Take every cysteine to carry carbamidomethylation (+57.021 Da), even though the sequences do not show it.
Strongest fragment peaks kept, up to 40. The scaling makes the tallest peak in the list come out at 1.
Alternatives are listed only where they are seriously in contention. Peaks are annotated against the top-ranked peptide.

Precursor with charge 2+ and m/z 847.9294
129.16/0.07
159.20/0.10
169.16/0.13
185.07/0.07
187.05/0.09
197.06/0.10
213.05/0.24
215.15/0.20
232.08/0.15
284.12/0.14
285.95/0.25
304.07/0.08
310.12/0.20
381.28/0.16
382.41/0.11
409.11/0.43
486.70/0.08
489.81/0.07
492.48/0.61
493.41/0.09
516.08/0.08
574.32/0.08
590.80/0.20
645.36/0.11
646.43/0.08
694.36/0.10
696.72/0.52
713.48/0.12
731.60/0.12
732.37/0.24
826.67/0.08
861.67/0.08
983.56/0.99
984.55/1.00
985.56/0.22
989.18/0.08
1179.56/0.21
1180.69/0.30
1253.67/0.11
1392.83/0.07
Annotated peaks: 232.08 -> y2+, 574.32 -> y5+, 645.36 -> y6+, 983.56 -> y9+, 492.48 -> y9++, 1179.56 -> y11+, 590.80 -> y11++, 696.72 -> y13++, 304.07 -> b3+, 516.08 -> b5+, 285.95 -> b3-H2O+, 694.36 -> b7-H2O+, 215.15 -> b2-H2O+ or y2-NH3+
Call: MTAPDPVPQIALNDGR (90%)
Mods: none | Chemical formula: C72H119N21O24S | Bond coverage: 6 of 15 | Order not shown by the fragments: M1-A3, P4-D5, P6-V7, P8-I10, L12-D14, G15-R16

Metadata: The sample analysed here came from Methylorubrum extorquens PA1. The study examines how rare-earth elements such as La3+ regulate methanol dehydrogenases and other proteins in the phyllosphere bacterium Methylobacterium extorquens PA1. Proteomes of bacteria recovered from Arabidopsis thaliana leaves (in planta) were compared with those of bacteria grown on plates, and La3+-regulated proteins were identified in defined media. Sample conditions: strain: PA1; material: bacterial cells. The protease here was trypsin. MS/MS on Orbitrap Fusion, fragmentation by HCD. The fragment scans are low resolution (about ±0.5 m/z).